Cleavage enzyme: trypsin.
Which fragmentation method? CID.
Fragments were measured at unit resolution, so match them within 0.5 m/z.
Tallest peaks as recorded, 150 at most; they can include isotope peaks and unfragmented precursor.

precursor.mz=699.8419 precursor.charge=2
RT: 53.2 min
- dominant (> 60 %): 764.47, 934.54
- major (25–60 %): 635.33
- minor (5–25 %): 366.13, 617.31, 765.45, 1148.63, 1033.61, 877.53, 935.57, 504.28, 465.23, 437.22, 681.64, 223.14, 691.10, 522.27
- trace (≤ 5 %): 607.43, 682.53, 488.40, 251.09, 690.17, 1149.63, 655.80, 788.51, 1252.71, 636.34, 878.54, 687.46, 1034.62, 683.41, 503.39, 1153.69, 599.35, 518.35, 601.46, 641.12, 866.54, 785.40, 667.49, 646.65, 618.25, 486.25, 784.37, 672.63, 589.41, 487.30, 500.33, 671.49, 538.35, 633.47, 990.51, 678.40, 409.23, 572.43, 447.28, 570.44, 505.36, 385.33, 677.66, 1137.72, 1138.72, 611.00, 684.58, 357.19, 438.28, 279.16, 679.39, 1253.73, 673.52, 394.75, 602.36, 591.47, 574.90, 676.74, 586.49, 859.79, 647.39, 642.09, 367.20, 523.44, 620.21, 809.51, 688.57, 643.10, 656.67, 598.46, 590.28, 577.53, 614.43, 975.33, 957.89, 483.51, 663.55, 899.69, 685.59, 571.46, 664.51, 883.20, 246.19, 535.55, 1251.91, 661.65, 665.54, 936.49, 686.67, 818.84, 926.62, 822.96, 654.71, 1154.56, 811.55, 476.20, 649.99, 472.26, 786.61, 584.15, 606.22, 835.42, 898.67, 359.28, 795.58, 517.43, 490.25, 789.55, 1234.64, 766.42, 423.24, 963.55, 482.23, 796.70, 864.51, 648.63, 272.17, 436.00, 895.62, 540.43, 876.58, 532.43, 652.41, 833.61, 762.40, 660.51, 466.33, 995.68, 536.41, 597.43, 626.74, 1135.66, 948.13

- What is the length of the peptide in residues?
  Length: 12 residues.

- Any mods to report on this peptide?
  No, none.

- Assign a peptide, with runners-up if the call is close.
  SYDVGLPEEYVK
Match confidence: high

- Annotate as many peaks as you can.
  223.14 a2, 251.09 b2, 366.13 b3, 367.20 b3 M+1, 437.22 a4, 465.23 b4, 466.33 b4 M+1, 504.28 b5-H2O, 505.36 b5-H2O M+1, 522.27 b5, 523.44 b5 M+1, 607.43 a6, 617.31 b6-H2O, 618.25 b6-H2O M+1, 635.33 b6, 636.34 b6 M+1, 691.10 precursor-H2O^2+, 764.47 y6, 765.45 y6 M+1, 877.53 y7, 878.54 y7 M+1, 934.54 y8, 935.57 y8 M+1, 1033.61 y9, 1034.62 y9 M+1, 1148.63 y10, 1149.63 y10 M+1, 1153.69 b10, 1154.56 b10 M+1, 1252.71 b11, 1253.73 b11 M+1